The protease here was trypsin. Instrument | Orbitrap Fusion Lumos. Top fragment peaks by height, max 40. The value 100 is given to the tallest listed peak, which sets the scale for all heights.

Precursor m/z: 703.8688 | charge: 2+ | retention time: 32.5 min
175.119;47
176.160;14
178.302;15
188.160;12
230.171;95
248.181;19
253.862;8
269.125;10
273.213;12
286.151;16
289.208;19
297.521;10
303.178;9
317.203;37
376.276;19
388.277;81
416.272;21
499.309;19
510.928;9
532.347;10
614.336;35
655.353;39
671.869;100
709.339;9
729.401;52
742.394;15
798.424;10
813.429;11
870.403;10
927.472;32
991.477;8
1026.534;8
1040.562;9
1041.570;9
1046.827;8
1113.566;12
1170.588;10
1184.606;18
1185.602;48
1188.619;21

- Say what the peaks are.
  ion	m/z
parent-CH4SO++	671.869
tag ion	230.171
a2	388.277
y6	729.401
y1	175.119
b1	317.203
b4-CH4SO	614.336
y8-CH4SO	927.472
b2	416.272
b3-CH4SO	499.309
a1	289.208
y2-NH3	286.151
b5-CH4SO	742.394
b6-CH4SO	813.429
b8-CH4SO isotope	1041.570
y2	303.178
b8-CH4SO	1040.562
y9-CH4SO	1026.534
b7	991.477

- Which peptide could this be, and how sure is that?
  [TMT6plex]-SVM[Oxidation]DQANLQR
Match probability: 0.99

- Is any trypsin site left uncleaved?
  None were missed.

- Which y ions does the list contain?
  y1, y2 and y6.